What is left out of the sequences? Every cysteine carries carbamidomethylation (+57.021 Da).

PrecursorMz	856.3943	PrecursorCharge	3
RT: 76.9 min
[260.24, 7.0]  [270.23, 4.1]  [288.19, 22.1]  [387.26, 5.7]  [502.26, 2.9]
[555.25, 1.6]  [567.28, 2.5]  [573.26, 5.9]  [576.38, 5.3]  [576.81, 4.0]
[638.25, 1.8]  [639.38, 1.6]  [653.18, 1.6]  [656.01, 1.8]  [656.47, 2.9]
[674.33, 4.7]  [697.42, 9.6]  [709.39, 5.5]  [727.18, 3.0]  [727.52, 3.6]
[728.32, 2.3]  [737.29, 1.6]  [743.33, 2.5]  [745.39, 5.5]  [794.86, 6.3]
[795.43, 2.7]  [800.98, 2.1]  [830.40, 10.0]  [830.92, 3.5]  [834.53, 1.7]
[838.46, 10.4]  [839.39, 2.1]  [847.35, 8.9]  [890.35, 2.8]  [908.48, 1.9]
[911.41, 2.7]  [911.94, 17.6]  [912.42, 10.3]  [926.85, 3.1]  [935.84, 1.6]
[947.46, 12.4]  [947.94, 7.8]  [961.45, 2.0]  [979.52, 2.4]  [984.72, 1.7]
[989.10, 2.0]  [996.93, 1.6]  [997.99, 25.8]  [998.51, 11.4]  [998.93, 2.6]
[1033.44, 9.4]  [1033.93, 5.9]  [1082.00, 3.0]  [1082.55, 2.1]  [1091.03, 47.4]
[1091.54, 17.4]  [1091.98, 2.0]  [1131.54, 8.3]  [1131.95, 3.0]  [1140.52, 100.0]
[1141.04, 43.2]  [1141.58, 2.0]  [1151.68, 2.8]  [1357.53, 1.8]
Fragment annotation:
* 794.86 = y13(2+)
* 830.40 = y14(2+) +A
* 911.94 = y15(2+) +Y
* 947.46 = y16(2+) +A
* 997.99 = y17(2+) +T
* 1033.44 = y18(2+) +A
* 1091.03 = y19(2+) +D
* 1140.52 = y20(2+) +V
* 288.19 = b2 +TW
* 387.26 = b3 +V
* 502.26 = b4 +D
* 573.26 = b5 +A
* 674.33 = b6 +T
* 745.39 = b7 +A
* 908.48 = b8 +Y
* 979.52 = b9 +A
* 989.10 = y17-H2O(2+)
* 1131.54 = y20-H2O(2+)
* 656.47 = b6-H2O
* 890.35 = b8-H2O
* 260.24 = a2
Peptide: TWVDATAYADCTDQQQRPELAK
Probability correct: 90%
Modifications: only the fixed ones
Elemental formula: C109H167N31O39S
Calculated mass: 2566.1758 Da
Error: -5.7 ppm
Protein match: RGS domain-containing protein (AB1Y20_011006, A0AB34ILD9)
Precursor neutral mass: 2566.161 Da

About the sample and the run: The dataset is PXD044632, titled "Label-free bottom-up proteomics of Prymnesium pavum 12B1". The sample was taken from Prymnesium parvum. Recorded for this sample: strain: 12B1; material: lyophilized cell pellet; extract: tryptic peptides (urea/SDS lysate). Protein digestion was performed with trypsin. Fragmentation was carried out by CID, with Orbitrap Fusion as the instrument. Fragments were measured at unit resolution, so match them within 0.5 m/z.